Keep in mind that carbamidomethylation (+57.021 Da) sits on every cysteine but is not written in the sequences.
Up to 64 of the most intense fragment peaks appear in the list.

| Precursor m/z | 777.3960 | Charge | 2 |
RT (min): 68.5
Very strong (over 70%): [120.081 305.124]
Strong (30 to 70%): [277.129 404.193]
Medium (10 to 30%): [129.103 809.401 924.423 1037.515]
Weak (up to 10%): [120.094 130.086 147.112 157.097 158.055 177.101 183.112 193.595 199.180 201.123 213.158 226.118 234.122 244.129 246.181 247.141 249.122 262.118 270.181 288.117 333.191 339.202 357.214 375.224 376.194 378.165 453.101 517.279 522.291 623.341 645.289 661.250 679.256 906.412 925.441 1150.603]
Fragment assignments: 147.112 (y1) | 246.181 (y2) | 375.224 (y3) | 522.291 (y4) | 623.341 (y5) | 809.401 (y7) | 924.423 (y8) | 1037.515 (y9) | 1150.603 (y10) | 158.055 (b2) | 305.124 (b3) | 404.193 (b4) | 517.279 (b5) | 129.103 (y1-18) | 130.086 (y1-17) | 357.214 (y3-18) | 906.412 (y8-18) | 277.129 (a3) | 213.158 (internal VL) | 249.122 (internal TF) | 288.117 (internal GET) | 378.165 (internal ETF) | 120.081 (imm F)
Peptide: [Carbamyl]-GGFVLLDGETFEVK [almost certain, 99%]
Modified residues: carbamylation on the N-terminus | Elemental formula: C71H108N16O23 | Calculated mass: 1552.7773 Da | Error: +0.1 ppm | Bond coverage: 11 of 13 | Neutral mass: 1552.777 Da | Residues the ladder does not order: G1-G2, G8-E9

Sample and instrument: Biological source: Homo sapiens. The sample: material: lung tissue; clinical group: adjacent non-tumor lung; method: label-free LC-MS/MS, Q Exactive, basic reversed-phase fractionation; fraction: bRPLC fraction 08. The enzyme used for digestion was trypsin. Fragmentation | HCD.